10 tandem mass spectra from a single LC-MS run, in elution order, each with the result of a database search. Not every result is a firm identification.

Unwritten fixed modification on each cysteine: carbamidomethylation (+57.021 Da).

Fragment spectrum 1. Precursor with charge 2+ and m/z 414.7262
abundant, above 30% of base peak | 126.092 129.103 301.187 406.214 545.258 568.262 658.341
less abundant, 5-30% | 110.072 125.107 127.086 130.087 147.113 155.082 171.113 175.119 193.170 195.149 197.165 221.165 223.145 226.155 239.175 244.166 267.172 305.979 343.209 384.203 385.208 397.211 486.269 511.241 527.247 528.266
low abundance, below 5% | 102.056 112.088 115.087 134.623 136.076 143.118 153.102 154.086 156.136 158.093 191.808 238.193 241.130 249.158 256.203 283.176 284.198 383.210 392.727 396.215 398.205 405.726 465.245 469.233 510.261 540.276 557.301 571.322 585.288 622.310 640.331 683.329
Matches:
- (+42.01)-KLEDGPK - 90%
Precursor error: -1.2 ppm | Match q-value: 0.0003 | Precursor neutral mass: 827.438 Da | Residues the ladder does not order: E3-D4
Annotation: [(102.06, "immonium E"), (127.09, "GP-CO internal"), (129.10, "y1-H2O"), (130.09, "y1-NH3"), (143.12, "a1"), (147.11, "y1"), (155.08, "GP internal"), (171.11, "b1"), (226.16, "y2-H2O"), (244.17, "y2"), (256.20, "a2"), (267.17, "b2-NH3"), (283.18, "y3-H2O"), (284.20, "b2"), (301.19, "y3"), (396.22, "b3-NH3"), (398.21, "y4-H2O"), (405.73, "prec-H2O++"), (406.21, "prec-NH3++"), (510.26, "b4-H2O"), (511.24, "b4-NH3"), (527.25, "y5-H2O"), (528.27, "b4"), (545.26, "y5"), (568.26, "b5-NH3"), (585.29, "b5"), (640.33, "y6-H2O"), (658.34, "y6")]

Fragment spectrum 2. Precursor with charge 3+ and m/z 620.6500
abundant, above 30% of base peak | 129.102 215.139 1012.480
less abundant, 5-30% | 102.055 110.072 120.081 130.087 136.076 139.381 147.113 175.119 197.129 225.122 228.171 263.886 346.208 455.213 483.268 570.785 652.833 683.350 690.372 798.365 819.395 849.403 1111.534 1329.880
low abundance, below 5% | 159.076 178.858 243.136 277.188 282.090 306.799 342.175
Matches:
- ELETFKAELDAEHAQK at M+1 - 90%
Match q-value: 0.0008 | Precursor neutral mass: 1858.928 Da (M+1 peak) | Residues the ladder does not order: E1-L2, E3-K6, A7-L9, A11-E12, A14-Q15
Annotation: [(102.06, "a1"), (110.07, "immonium H"), (120.08, "immonium F"), (129.10, "y1-H2O"), (130.09, "y1-NH3"), (147.11, "y1"), (215.14, "a2"), (225.12, "b2-H2O"), (243.14, "b2"), (342.18, "y6++"), (346.21, "y3"), (455.21, "b4-H2O"), (483.27, "y4"), (683.35, "y6"), (798.37, "y7"), (1111.53, "y10")]

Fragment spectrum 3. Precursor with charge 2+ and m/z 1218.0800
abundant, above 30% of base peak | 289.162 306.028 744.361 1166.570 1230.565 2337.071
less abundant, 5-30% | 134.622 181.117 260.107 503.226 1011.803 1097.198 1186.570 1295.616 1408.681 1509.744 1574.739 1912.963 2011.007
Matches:
- VCKDMNLTLEPEIM(+15.99)PAATDNR at M+1 - 85%
- something unlisted - 15%
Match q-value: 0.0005 | Precursor neutral mass: 2434.145 Da (M+1 peak) | Residues the ladder does not order: V1-C2, K3-D4, M5-E10, P11-M14, P15-D19, N20-R21
Annotation: [(260.11, "b2"), (289.16, "y2"), (503.23, "b4"), (744.36, "y7"), (1166.57, "y11-CH4SO"), (1186.57, "b10-H2O"), (1230.57, "y11"), (1295.62, "y12-CH4SO"), (1509.74, "y14-CH4SO")]

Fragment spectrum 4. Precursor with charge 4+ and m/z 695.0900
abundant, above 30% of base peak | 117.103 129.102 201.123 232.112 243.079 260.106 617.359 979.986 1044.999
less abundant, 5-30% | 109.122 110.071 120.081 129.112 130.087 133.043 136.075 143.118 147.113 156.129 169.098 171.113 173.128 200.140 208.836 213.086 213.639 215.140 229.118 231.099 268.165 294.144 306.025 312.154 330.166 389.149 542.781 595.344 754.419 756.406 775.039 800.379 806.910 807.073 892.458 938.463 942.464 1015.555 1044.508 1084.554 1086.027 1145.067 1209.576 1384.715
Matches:
- VCVETVESGAMTKDLAGCIHGLSNVK at M+2 - 90%
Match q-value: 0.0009 | Precursor neutral mass: 2776.331 Da (M+2 peak) | Residues the ladder does not order: V1-C2, V3-V6, S8-T12, K13-A16, G17-I19, G21-V25
Annotation: [(110.07, "immonium H"), (129.10, "y1-H2O"), (130.09, "y1-NH3"), (133.04, "immonium C(cam)"), (147.11, "y1"), (232.11, "a2"), (260.11, "b2"), (312.15, "VET-H2O internal"), (330.17, "VET internal"), (389.15, "CVE internal"), (542.78, "y10++"), (617.36, "y6"), (754.42, "y7"), (756.41, "y14++"), (979.99, "y19++"), (1044.51, "y20++"), (1084.55, "y10")]

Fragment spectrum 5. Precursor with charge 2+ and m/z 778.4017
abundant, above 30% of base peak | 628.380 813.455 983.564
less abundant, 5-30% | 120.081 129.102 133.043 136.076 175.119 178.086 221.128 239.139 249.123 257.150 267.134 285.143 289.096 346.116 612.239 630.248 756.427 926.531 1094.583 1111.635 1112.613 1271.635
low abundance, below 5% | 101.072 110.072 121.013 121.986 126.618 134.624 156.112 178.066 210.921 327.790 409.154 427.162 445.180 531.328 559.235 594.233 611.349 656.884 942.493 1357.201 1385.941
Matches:
- (+42.01)-ELCQGLGQPGSVLR - 65%
- something unlisted - 35%
Precursor neutral mass: 1554.789 Da
Annotation: [(101.07, "immonium Q"), (133.04, "immonium C(cam)"), (175.12, "y1"), (257.15, "a2"), (267.13, "b2-H2O"), (285.14, "b2"), (289.10, "CQ internal"), (346.12, "CQG internal"), (427.16, "b3-H2O"), (445.18, "b3"), (531.33, "y5"), (611.35, "y6-NH3"), (612.24, "b5-H2O"), (628.38, "y6"), (630.25, "b5"), (756.43, "y7"), (813.46, "y8"), (926.53, "y9"), (983.56, "y10"), (1094.58, "y11-NH3"), (1111.64, "y11"), (1271.64, "y12")]

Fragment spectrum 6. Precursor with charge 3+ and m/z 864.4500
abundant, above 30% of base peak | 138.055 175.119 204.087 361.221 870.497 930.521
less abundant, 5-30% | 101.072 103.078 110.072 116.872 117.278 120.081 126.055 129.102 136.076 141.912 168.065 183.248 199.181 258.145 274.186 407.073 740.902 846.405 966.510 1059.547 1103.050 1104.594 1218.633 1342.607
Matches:
- SGLQSWEDIDKLNSFPKLEEVR at M+1 - 90%
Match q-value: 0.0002 | Precursor neutral mass: 2590.328 Da (M+1 peak) | Residues the ladder does not order: S1-L3, E7-L12, S14-F15, P16-E20
Annotation: [(101.07, "immonium Q"), (120.08, "immonium F"), (175.12, "y1"), (258.15, "b3"), (274.19, "y2"), (870.50, "y7"), (966.51, "y16++"), (1059.55, "y17++"), (1103.05, "y18++"), (1104.59, "y9"), (1218.63, "y10")]

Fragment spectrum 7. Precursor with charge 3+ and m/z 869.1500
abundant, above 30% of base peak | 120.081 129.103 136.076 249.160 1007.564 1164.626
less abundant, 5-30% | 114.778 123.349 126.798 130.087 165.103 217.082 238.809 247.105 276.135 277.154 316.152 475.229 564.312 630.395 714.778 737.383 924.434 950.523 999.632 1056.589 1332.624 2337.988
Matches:
- YITDVLTEEDALEILQKGQIGKK at M+1 - 60%
- something unlisted - 40%
Precursor neutral mass: 2604.428 Da (M+1 peak)
Annotation: [(129.10, "y1-H2O"), (130.09, "y1-NH3"), (136.08, "immonium Y"), (217.08, "TD internal"), (249.16, "a2"), (277.15, "b2"), (316.15, "TDV internal"), (630.40, "y6"), (950.52, "y17++"), (999.63, "y9"), (1056.59, "y19++"), (1164.63, "y21++")]

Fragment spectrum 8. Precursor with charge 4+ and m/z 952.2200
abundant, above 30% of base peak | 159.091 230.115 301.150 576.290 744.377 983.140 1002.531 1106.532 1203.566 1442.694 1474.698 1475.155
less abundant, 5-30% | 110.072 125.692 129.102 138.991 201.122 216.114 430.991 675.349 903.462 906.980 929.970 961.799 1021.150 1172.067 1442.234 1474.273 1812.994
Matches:
- ISGWTQALPDMVVSHLFGKEEM(+15.99)QSNVEVVHTYR at M+2 - 45%
- ISGWTQALPDMVVSHLFGKEEM(+15.99)QSN(+0.98)VEVVHTYR at M+1 - 25%
- ISGWTQALPDM(+15.99)VVSHLFGKEEMQSNVEVVHTYR at M+2 - 5%
- something unlisted - 25%
Precursor neutral mass: 3804.851 Da (M+2 peak)
Annotation for the leading candidate: [(110.07, "immonium H"), (159.09, "immonium W"), (201.12, "b2"), (301.15, "TQA internal"), (576.29, "y4"), (675.35, "y5"), (744.38, "b7"), (903.46, "y7"), (983.14, "y25+++"), (1002.53, "y8"), (1203.57, "y20++"), (1442.69, "b26-NH3++")]

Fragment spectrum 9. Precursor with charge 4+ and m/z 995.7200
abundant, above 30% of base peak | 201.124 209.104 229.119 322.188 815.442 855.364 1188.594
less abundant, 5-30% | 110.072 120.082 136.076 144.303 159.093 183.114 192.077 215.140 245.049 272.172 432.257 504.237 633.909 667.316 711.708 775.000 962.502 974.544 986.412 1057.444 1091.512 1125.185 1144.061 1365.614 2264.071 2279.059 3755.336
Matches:
- VEITYTPSDGTQKVTYLVHNFEEGGGVAMGMYNQDK at M+1 - 70%
- VEITYTPSDGTQKVTYLVHN(+0.98)FEEGGGVAMGMYNQDK - 15%
- something unlisted - 15%
Precursor neutral mass: 3978.851 Da (M+1 peak)
Annotation for the leading candidate: [(110.07, "immonium H"), (120.08, "immonium F"), (136.08, "immonium Y"), (201.12, "a2"), (215.14, "IT internal"), (229.12, "b2"), (504.24, "y4"), (667.32, "y5"), (711.71, "b19+++"), (855.36, "y7"), (986.41, "y8"), (1057.44, "y9"), (1091.51, "y30+++"), (1125.19, "y31+++"), (1188.59, "b21-H2O++")]

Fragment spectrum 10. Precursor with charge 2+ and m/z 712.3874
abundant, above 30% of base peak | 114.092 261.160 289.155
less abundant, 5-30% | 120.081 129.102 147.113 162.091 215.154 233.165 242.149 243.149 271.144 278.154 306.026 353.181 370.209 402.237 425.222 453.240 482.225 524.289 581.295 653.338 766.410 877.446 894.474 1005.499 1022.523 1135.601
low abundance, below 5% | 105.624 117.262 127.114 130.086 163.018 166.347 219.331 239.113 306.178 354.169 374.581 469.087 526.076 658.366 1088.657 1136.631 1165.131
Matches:
- (+42.01)-VFLQQLEVFMK - 80%
- something unlisted - 20%
Precursor neutral mass: 1422.760 Da
Annotation: [(114.09, "a1"), (120.08, "immonium F"), (129.10, "y1-H2O"), (130.09, "y1-NH3"), (147.11, "y1"), (242.15, "LQ internal"), (261.16, "a2"), (271.14, "b2-H2O"), (278.15, "y2"), (289.16, "b2"), (370.21, "LQQ internal"), (402.24, "b3"), (425.22, "y3"), (524.29, "y4"), (653.34, "y5"), (658.37, "b5"), (766.41, "y6"), (877.45, "y7-NH3"), (894.47, "y7"), (1005.50, "y8-NH3"), (1022.52, "y8"), (1135.60, "y9")]

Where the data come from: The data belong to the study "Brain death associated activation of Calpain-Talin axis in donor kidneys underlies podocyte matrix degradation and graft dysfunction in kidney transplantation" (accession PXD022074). The sample is from Homo sapiens. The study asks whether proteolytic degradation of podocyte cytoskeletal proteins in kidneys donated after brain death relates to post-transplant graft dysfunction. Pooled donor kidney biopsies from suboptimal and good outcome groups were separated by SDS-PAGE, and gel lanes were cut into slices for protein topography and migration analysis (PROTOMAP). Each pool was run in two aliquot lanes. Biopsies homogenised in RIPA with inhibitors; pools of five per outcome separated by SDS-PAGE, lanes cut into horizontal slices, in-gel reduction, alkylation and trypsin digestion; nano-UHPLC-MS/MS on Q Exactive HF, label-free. Enzyme: trypsin. Run on Q Exactive HF.